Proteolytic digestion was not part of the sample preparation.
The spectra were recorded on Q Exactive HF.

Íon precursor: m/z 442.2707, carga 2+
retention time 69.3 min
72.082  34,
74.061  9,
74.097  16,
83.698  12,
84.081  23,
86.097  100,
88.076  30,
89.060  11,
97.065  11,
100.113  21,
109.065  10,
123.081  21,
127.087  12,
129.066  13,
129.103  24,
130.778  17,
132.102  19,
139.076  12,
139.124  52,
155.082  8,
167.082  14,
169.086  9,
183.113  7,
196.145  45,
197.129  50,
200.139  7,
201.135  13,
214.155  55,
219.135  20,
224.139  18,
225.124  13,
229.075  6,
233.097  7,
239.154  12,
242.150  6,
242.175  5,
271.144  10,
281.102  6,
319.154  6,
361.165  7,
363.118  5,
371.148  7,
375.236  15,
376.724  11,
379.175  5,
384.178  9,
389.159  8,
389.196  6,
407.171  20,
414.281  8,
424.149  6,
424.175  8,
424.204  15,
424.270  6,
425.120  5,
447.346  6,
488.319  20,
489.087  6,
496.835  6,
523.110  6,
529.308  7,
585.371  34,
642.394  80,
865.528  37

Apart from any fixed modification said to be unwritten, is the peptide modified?
No, none to report.

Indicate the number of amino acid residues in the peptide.
The peptide has 8 residues.

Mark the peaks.
132.102 y1 +L | 219.135 y2 +S | 375.236 y3 +R | 488.319 y4 +L | 585.371 y5 +P | 642.394 y6 +G | 242.150 b2 +QI | 376.724 b7^2 | 224.139 b2-H2O | 225.124 b2-NH3 | 214.155 a2 | 424.270 int. GPLR | 86.097 immonium L/I

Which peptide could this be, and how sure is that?
QIGPLRSL
Confidence in the match: 98%

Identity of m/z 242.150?
m/z 242.150, ion b2, the first 2 residues (QI), charge 1+.

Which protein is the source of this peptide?
Signal transducing adapter molecule 2 (STAM2, O75886), residues 424 to 431.